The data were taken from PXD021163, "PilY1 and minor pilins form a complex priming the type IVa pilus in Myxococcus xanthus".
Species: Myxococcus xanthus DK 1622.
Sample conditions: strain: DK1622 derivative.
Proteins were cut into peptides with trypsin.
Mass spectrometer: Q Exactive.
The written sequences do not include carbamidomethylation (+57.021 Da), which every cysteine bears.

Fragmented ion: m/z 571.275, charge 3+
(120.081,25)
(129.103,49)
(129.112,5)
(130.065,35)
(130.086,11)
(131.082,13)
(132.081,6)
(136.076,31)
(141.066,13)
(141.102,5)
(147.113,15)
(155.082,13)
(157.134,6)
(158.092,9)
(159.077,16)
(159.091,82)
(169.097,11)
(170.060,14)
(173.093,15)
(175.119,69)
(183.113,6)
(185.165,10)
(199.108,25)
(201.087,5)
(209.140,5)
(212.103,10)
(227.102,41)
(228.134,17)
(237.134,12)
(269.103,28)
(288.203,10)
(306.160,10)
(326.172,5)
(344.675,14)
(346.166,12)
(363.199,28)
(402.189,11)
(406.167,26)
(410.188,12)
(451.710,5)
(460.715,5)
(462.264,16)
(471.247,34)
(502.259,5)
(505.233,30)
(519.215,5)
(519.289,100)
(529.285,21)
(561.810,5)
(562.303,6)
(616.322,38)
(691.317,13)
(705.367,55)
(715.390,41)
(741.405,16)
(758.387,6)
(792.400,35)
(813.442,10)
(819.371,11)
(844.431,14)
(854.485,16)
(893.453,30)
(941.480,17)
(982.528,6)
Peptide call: MHHVWQTSWGVSTR - near certain, 99%
Modifications: none | Elemental formula: C76H110N24O20S | Backbone bonds with an ion: 11 of 13 | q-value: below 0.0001
What each peak is:
175.119  y1+
363.199  y3+
462.264  y4+
519.289  y5+
705.367  y6+
792.400  y7+
893.453  y8+
269.103  b2+
406.167  b3+
505.233  b4+
691.317  b5+
346.166  b5++
819.371  b6+
410.188  b6++
460.715  b7++
158.092  y1-NH3+
502.259  y5-NH3+
344.675  y6-NH3++
451.710  b7-H2O++
209.140  internal HV-CO
237.134  internal HV
129.112  imm. R
159.091  imm. W